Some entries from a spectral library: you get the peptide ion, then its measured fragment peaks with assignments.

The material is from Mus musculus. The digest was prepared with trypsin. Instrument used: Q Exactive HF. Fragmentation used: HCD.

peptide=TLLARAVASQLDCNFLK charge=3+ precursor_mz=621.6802
• 101.071 , 268 (imm(Q))
• 110.072 , 404
• 120.081 , 329 (imm(F))
• 129.102 , 239 (y1-H2O)
• 130.065 , 97
• 130.087 , 218 (y1-NH3)
• 133.061 , 65
• 136.076 , 101
• 143.118 , 78
• 147.113 , 438 (y1)
• 159.092 , 473
• 185.165 , 71
• 187.144 , 999 (a2)
• 215.139 , 324 (b2)
• 216.098 , 72 (int. SQ)
• 228.135 , 69
• 244.092 , 78
• 257.161 , 91
• 258.144 , 126 (int. VAS)
• 260.197 , 90 (y2)
• 275.172 , 118
• 349.240 , 75
• 374.242 , 88
• 483.305 , 69
• 484.308 , 106
• 504.260 , 82
• 596.390 , 114
• 597.394 , 193
• 624.319 , 129 (y5)
• 635.402 , 95
• 636.395 , 108
• 667.425 , 77
• 668.427 , 136
• 717.389 , 86
• 725.467 , 95 (b7)
• 739.345 , 289 (y6)
• 747.423 , 78
• 763.461 , 88
• 764.454 , 107
• 768.394 , 125
• 768.908 , 67
• 782.455 , 68
• 783.457 , 172
• 796.508 , 140 (b8)
• 797.483 , 120
• 815.436 , 69
• 816.447 , 226
• 824.947 , 472 (y15²⁺)
• 848.566 , 92
• 852.431 , 225 (y7)
• 863.933 , 81
• 864.435 , 105
• 865.536 , 91
• 870.455 , 64
• 883.537 , 106 (b9)
• 910.514 , 87
• 911.523 , 143
• 912.517 , 213
• 915.522 , 99
• 947.626 , 64
• 950.539 , 74
• 951.541 , 84
• 1011.594 , 139 (b10)
• 1030.591 , 68
Confidence: firm, 99%

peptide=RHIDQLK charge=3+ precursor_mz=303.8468
• 101.071 , 203 (imm(Q))
• 110.072 , 498 (imm(H))
• 111.117 , 596
• 112.088 , 131 (imm(R-NH3))
• 116.035 , 100
• 129.102 , 999 (y1-H2O)
• 130.087 , 687 (y1-NH3)
• 133.590 , 343
• 134.046 , 669
• 136.075 , 165
• 137.775 , 87
• 137.787 , 89
• 139.098 , 93
• 143.118 , 186
• 147.113 , 579 (y1)
• 147.587 , 204 (b2²⁺)
• 151.324 , 83
• 175.118 , 196
• 179.613 , 105
• 187.144 , 333
• 189.920 , 124
• 201.904 , 93
• 207.930 , 88
• 213.652 , 389
• 215.138 , 78
• 222.651 , 359
• 241.131 , 122
• 244.093 , 144
• 258.153 , 80
• 260.196 , 341 (y2)
• 261.643 , 160 (b4²⁺)
• 294.167 , 500 (b2)
• 297.519 , 187
• 297.852 , 199
• 301.926 , 130
• 311.673 , 116
• 325.670 , 103 (b5²⁺)
• 359.206 , 343
• 372.869 , 121
• 405.224 , 96
• 407.118 , 113
• 472.288 , 189
• 503.286 , 211 (y4)
• 522.285 , 151 (b4)
• 626.758 , 119
• 758.944 , 95
Confidence: firm, 98%

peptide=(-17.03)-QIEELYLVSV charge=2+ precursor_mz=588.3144
• 102.056 , 171 (imm(E))
• 103.022 , 134
• 109.567 , 106
• 118.087 , 191 (y1)
• 118.998 , 107
• 120.081 , 141
• 121.808 , 88
• 129.102 , 128
• 133.086 , 123
• 134.994 , 193
• 136.076 , 225 (imm(Y))
• 139.219 , 91
• 147.114 , 144
• 184.073 , 190
• 197.129 , 508 (a2)
• 205.118 , 999 (y2)
• 225.124 , 120 (b2)
• 241.081 , 107 (int. EE-H2O)
• 259.093 , 144 (int. EE)
• 277.155 , 127 (int. LY)
• 283.060 , 100
• 301.714 , 104
• 301.938 , 531
• 317.001 , 95
• 354.169 , 138 (b3)
• 407.108 , 139
• 483.211 , 784 (b4)
• 508.304 , 140
• 591.352 , 118
• 596.298 , 602 (b5)
• 670.351 , 116
• 759.349 , 116
• 862.227 , 107
• 1000.107 , 110
• 1029.927 , 123
Confidence: firm, 99%

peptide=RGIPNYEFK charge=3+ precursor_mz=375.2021
• 102.055 , 40 (imm(E))
• 103.022 , 31
• 104.053 , 51
• 110.071 , 45
• 112.076 , 30
• 115.087 , 26
• 120.081 , 183 (imm(F))
• 128.107 , 34
• 129.102 , 290 (y1-H2O)
• 130.087 , 162 (y1-NH3)
• 136.076 , 201 (imm(Y))
• 147.113 , 330 (y1)
• 150.113 , 89
• 173.129 , 999
• 199.181 , 113
• 201.123 , 239
• 209.092 , 15
• 212.103 , 60
• 214.130 , 117 (b2)
• 217.082 , 14
• 229.118 , 13
• 230.113 , 26
• 230.151 , 42
• 231.157 , 93
• 233.164 , 14
• 244.165 , 40
• 248.161 , 154
• 249.160 , 15
• 276.170 , 31 (y2-H2O)
• 278.115 , 13
• 293.112 , 46
• 294.182 , 257 (y2)
• 299.219 , 379 (a3)
• 327.214 , 480 (b3)
• 330.144 , 70
• 343.160 , 13
• 365.702 , 72
• 379.201 , 47
• 385.187 , 14
• 390.683 , 78 (y6-NH3²⁺)
• 403.200 , 30
• 405.214 , 85 (y3-H2O)
• 423.223 , 30 (y3)
• 432.561 , 24
• 436.222 , 296
• 459.190 , 58
• 487.183 , 40
• 488.287 , 35
• 510.314 , 15 (a5)
• 512.264 , 32
• 512.763 , 41
• 523.289 , 122
• 526.762 , 49
• 531.297 , 31
• 538.311 , 104 (b5)
• 549.307 , 489
• 584.295 , 32
• 586.284 , 62 (y4)
• 593.333 , 13
• 635.350 , 53
• 636.370 , 37
• 683.302 , 75 (y5-NH3)
• 700.333 , 38 (y5)
• 780.360 , 34 (y6-NH3)
Confidence: firm, 99%